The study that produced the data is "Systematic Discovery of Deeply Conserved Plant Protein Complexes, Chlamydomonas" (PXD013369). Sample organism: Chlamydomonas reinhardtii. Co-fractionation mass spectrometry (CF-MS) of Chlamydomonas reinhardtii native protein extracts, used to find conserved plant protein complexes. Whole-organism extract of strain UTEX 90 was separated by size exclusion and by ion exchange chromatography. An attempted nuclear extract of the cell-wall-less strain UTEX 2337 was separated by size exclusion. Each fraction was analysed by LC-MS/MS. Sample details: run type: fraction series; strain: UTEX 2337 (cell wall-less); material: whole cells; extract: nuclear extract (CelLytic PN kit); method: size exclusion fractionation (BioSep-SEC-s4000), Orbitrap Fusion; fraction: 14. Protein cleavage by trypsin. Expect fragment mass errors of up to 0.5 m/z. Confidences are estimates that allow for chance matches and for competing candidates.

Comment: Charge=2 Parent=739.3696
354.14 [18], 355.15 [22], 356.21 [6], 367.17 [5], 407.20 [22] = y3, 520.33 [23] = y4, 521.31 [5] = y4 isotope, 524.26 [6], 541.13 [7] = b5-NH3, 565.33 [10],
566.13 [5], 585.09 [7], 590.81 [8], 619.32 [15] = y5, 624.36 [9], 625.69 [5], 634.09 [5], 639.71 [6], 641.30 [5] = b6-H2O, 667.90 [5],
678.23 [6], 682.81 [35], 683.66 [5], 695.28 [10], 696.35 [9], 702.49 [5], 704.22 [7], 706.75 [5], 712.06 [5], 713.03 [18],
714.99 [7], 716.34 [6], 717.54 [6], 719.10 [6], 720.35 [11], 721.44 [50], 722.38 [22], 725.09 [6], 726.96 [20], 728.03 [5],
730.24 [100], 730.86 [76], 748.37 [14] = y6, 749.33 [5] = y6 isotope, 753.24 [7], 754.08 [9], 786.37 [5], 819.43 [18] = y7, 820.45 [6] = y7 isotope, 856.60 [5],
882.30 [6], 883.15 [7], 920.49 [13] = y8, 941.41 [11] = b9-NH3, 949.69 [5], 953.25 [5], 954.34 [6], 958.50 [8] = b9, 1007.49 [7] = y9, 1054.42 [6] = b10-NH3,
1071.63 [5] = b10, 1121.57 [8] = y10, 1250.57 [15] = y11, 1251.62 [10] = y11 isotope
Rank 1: QVENSTAEVLTMR (0.99)
Molecular formula: C60H104N18O23S; Theoretical neutral mass: 1476.7242 Da; Backbone bonds with an ion: 9 of 12; Source protein: Uncharacterized protein (CHLRE_17g720450v5, A0A2K3CQA7); Location: 691-703